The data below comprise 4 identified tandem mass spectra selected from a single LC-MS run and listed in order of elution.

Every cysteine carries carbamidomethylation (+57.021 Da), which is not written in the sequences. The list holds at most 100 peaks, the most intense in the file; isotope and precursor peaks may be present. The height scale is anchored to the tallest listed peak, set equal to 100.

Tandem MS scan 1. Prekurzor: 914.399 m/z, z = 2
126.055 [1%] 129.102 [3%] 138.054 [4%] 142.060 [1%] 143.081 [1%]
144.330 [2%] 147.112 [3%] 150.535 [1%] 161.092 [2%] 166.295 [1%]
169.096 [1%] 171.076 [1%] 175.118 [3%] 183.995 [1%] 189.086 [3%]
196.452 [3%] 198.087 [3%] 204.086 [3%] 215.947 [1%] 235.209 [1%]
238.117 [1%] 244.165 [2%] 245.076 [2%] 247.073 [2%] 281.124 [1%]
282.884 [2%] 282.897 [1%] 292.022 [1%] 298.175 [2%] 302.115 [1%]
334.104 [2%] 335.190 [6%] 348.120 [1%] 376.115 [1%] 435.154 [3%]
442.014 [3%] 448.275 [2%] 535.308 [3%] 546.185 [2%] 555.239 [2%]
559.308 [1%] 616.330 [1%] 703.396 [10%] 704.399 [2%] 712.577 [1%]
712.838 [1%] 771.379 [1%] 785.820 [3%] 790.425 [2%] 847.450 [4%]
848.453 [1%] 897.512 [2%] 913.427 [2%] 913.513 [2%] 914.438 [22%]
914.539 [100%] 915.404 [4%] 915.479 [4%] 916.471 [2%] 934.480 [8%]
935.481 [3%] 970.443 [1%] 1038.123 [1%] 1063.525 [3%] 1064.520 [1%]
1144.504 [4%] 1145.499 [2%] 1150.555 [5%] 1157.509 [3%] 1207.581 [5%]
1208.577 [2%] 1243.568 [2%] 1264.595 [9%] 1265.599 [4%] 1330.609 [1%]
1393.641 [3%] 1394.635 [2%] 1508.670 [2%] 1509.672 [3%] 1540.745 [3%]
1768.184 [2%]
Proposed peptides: {"TSMDEGGSESGSPASLSTK": "99%"}
Bond coverage: 15 of 18
Fragment assignments:
mz,ion
147.112,y1
335.190,y3
448.275,y4
535.308,y5
703.396,y7
790.425,y8
847.450,y9
934.480,y10
1063.525,y11
1150.555,y12
1207.581,y13
1264.595,y14
1393.641,y15
1508.670,y16
189.086,b2
435.154,b4
129.102,y1-H2O
916.471,y10-H2O
171.076,b2-H2O
302.115,b3-H2O
546.185,b5-H2O
161.092,a2
169.096,int(PA)
245.076,int(DE)
247.073,int(MD)
334.104,int(SMD)
376.115,int(MDE)
704.399,y7 isotope
848.453,y9 isotope
935.481,y10 isotope
1064.520,y11 isotope
1208.577,y13 isotope
1265.599,y14 isotope
1394.635,y15 isotope
1509.672,y16 isotope

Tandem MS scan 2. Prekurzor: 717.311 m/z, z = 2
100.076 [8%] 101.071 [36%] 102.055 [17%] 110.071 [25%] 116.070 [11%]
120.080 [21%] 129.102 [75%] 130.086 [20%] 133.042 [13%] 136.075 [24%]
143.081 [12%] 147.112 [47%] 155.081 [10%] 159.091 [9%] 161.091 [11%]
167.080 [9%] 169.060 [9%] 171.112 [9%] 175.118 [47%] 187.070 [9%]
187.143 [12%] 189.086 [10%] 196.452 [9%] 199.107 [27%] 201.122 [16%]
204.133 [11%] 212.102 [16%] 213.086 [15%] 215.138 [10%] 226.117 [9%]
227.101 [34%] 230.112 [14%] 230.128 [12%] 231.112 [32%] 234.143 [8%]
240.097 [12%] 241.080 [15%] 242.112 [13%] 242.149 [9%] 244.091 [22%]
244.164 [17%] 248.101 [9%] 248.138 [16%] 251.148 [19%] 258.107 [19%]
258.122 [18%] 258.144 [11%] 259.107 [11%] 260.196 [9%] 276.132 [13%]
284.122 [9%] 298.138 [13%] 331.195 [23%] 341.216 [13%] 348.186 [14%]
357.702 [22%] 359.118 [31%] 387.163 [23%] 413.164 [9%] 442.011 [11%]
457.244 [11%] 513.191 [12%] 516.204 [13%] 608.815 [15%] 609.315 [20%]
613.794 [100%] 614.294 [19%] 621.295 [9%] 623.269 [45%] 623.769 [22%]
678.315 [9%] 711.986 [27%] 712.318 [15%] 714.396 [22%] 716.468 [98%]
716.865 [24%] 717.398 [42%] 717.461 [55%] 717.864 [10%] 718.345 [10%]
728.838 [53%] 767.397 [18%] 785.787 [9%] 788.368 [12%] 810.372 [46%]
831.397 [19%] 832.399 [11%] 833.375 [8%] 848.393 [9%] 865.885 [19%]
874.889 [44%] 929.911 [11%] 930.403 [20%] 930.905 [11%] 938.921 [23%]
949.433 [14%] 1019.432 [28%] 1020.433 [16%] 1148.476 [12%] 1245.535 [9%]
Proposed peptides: {"TSPEADDWSNPSK": "90%"}
Bond coverage: 7 of 12
Fragment assignments:
mz,ion
147.112,y1
234.143,y2
331.195,y3
833.375,y7
1019.432,y9
1148.476,y10
1245.535,y11
623.269,y11++
189.086,b2
129.102,y1-H2O
130.086,y1-NH3
161.091,a2
258.144,a3
102.055,Imm-E
159.091,Imm-W
623.769,y11++ isotope
1020.433,y9 isotope

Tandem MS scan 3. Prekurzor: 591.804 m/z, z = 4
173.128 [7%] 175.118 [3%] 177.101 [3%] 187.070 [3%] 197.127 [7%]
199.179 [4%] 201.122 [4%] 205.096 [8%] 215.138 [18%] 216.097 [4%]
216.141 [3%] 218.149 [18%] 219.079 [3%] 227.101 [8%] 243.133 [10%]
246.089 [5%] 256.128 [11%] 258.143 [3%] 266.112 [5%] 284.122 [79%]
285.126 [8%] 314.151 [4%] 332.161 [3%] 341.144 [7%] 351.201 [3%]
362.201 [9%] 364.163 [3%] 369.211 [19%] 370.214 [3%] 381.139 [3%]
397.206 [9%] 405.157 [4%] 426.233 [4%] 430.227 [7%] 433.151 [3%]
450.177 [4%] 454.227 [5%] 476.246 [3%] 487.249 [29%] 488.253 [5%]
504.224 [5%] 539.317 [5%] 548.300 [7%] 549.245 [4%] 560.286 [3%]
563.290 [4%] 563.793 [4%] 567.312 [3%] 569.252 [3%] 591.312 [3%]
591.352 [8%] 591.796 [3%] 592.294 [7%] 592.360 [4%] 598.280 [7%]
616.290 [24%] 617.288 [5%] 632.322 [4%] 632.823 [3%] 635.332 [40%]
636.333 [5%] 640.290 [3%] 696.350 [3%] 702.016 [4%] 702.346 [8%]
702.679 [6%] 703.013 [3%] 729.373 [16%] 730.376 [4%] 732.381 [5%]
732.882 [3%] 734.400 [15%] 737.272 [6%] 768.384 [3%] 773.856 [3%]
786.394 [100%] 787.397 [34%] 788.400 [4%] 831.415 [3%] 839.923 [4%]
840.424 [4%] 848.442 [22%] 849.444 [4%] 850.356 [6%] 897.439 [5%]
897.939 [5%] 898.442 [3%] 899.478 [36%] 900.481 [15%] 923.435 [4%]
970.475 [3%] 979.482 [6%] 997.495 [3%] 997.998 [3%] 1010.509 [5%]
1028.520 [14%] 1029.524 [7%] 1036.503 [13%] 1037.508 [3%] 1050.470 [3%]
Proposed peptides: {"LEQSLDSQSLHRPPNSLDEAK": "90%"}
Bond coverage: 9 of 20
Fragment assignments:
mz,ion
218.149,y2
970.475,y9
563.793,y10++
632.322,y11++
732.381,y13++
839.923,y15++
560.286,y15+++
897.439,y16++
997.495,y18++
243.133,b2
201.122,y2-NH3
831.415,y15-NH3++
786.394,b14-NH3++
215.138,a2
591.796,p++++
216.141,a2 isotope
632.823,y11++ isotope
732.882,y13++ isotope
840.424,y15++ isotope
897.939,y16++ isotope
898.442,y16++ 2nd isotope
997.998,y18++ isotope
Further peaks fit a co-eluting peptide: FGMNVSSVSQK/2 at m/z 592.29, with b2 205.096, y3 362.201, b4 450.177, y5 548.300, b5 549.245, y6 635.332, y7 734.400, y8 848.442, y9 979.482, y10 1036.503

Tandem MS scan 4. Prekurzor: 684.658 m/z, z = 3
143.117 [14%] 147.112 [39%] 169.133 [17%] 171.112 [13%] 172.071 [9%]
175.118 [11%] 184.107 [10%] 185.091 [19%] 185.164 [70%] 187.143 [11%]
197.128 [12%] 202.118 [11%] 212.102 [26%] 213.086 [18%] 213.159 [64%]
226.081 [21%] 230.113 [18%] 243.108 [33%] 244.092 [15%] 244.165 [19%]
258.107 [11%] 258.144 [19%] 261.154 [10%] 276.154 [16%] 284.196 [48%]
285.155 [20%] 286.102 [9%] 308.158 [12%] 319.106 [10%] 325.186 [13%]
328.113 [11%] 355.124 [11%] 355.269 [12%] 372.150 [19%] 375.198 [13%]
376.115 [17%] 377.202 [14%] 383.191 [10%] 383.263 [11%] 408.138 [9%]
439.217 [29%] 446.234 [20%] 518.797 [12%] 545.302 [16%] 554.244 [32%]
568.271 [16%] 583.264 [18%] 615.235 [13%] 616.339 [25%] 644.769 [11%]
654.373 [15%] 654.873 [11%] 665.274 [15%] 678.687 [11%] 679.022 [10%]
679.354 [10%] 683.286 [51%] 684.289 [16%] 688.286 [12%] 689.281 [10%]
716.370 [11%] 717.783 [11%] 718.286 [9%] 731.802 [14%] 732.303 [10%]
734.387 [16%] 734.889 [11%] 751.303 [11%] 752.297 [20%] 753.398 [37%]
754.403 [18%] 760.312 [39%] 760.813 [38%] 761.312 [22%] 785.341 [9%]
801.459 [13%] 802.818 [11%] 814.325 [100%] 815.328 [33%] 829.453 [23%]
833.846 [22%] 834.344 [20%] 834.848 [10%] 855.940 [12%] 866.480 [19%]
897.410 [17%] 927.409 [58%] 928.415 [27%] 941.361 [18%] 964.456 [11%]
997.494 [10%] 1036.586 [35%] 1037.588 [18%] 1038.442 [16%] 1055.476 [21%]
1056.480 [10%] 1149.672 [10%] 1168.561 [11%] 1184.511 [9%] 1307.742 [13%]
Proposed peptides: {"VLAVNQENEQLMEDYEK": "99%"}
Bond coverage: 11 of 16
Fragment assignments:
mz,ion
147.112,y1
276.154,y2
439.217,y3
554.244,y4
814.325,y6
927.409,y7
1055.476,y8
1184.511,y9
213.159,b2
284.196,b3
383.263,b4
997.494,b9
258.144,y2-H2O
665.274,y5-H2O
1038.442,y8-NH3
185.164,a2
355.269,a4
285.155,int(AVN)
372.150,int(NQE)
376.115,int(MED)
408.138,int(EDY)
815.328,y6 isotope
928.415,y7 isotope
1056.480,y8 isotope
Further peaks fit a co-eluting peptide: QTIGNACGTIGLIHAVANNK/3 at m/z 684.69, with b2 230.113, y2 261.154, y3 375.198, y4 446.234, y5 545.302, y6 616.339, y7 753.398, y8 866.480, y10 1036.586, y11 1149.672, y13 1307.742

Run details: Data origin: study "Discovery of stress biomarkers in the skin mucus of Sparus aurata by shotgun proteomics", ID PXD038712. The origin of the sample is Sparus aurata. The sample: material: skin mucus; treatment: hypoxia. The digestion used trypsin. What were the spectra measured on? Q Exactive.